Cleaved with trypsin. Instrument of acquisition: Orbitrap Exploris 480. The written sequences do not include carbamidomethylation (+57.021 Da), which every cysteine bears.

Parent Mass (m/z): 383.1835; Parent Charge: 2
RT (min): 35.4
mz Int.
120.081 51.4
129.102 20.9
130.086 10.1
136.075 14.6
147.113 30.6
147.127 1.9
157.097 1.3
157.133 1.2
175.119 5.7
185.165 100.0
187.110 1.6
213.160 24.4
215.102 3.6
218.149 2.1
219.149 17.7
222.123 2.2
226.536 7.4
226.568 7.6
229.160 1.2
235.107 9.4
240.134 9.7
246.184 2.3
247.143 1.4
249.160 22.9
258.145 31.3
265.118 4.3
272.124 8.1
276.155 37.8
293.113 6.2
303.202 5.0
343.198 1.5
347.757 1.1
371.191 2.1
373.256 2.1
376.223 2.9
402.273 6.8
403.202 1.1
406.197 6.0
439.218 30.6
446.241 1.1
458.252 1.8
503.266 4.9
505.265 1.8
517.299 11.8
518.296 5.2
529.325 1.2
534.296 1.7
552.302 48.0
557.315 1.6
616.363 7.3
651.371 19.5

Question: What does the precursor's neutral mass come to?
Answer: The expression (m/z − 1.00728) × 2 evaluates to 764.352 Da.

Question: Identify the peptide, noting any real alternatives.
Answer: DFGPMAK (0.90)

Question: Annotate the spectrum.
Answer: 120.08 F immonium | 147.11 y1 | 129.10 y1-18 | 130.09 y1-17 | 235.11 a2 | 503.27 y5 | 218.15 y2 | 446.24 y4

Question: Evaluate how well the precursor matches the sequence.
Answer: Theory gives m/z 383.1836; the error is then -0.3 ppm.

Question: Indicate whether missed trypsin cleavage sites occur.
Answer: None.

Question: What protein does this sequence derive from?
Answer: Na+/H+ antiporter (Ferpe_1143, H9UCK1), residues 215 to 221.

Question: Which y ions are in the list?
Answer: y1, y2, y4 and y5.